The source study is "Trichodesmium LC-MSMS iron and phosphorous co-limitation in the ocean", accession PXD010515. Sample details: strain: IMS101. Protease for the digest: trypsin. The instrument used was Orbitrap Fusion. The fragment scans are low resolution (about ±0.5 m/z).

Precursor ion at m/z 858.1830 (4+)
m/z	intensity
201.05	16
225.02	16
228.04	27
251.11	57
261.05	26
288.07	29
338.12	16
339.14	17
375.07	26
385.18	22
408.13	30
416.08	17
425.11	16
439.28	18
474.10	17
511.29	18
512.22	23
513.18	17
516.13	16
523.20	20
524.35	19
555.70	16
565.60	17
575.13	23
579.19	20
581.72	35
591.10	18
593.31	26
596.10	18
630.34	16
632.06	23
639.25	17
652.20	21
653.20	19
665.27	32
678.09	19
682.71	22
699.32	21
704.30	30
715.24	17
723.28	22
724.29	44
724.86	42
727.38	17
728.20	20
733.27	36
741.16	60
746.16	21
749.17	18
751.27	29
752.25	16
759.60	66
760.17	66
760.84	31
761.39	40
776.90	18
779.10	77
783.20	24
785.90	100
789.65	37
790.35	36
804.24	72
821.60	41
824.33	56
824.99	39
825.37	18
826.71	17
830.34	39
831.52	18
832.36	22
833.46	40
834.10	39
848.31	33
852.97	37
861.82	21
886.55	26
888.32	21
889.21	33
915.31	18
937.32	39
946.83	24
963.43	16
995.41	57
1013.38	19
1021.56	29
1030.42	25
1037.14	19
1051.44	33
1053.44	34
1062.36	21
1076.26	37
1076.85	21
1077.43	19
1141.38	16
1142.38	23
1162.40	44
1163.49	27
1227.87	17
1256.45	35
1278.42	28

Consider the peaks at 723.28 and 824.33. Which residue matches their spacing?
The spacing comes out at 101.05. That corresponds to threonine (T), residue mass 101.05.

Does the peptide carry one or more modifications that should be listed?
Yes. What should be reported: oxidation on M15.

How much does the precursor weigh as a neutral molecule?
It is 3428.703 Da, since (m/z − 1.00728) × 4 gives that value.

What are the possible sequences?
LHSPERPVIVFDGAM[+15.9949]GTSLQVQNLTAEDFGGK, 0.99

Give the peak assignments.
y3 261.05
y4 408.13
y5 523.20
y6 652.20
y7 723.28
y8 824.33
y9 937.32
y10 1051.44
y12 1278.42
b2 251.11
b3 338.12
b13++ 724.29
b15++ 833.46
b16++ 861.82
b20++ 1076.85

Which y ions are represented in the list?
y3, y4, y5, y6, y7, y8, y9, y10 and y12.